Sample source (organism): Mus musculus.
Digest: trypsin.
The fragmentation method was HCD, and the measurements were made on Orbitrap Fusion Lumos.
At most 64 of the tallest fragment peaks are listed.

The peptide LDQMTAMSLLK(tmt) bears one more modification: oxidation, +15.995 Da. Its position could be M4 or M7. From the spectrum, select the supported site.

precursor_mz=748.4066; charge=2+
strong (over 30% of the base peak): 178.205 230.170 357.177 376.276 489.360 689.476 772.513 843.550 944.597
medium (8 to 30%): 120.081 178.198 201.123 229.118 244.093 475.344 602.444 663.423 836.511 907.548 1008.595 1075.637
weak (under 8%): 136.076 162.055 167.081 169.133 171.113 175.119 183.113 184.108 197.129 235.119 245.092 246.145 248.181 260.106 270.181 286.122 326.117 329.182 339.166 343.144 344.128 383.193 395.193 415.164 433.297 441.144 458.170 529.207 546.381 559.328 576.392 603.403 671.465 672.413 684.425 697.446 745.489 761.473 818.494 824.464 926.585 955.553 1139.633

M7 is the site: LDQMTAM(ox)SLLK(tmt). When tested against y5 at 836.511, y6 at 907.548 and y7 at 1008.595, the placement at M7 holds and the placement at M4 does not.

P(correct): 99%
Explained peaks: y1 at 376.28 | y2 at 489.36 | y3 at 602.44 | y4 at 689.48 | y5 at 836.51 | y6 at 907.55 | y7 at 1008.60 | y8 at 1139.63 | b2 at 229.12 | b3 at 357.18 | y4-H2O at 671.47 | y5-CH4SO at 772.51 | y5-H2O at 818.49 | y6-CH4SO at 843.55 | y7-CH4SO at 944.60 | y8-CH4SO at 1075.64 | b3-H2O at 339.17 | a2 at 201.12 | a3 at 329.18 | internal-DQ at 244.09 | internal-QM at 260.11 | intact tag at 230.17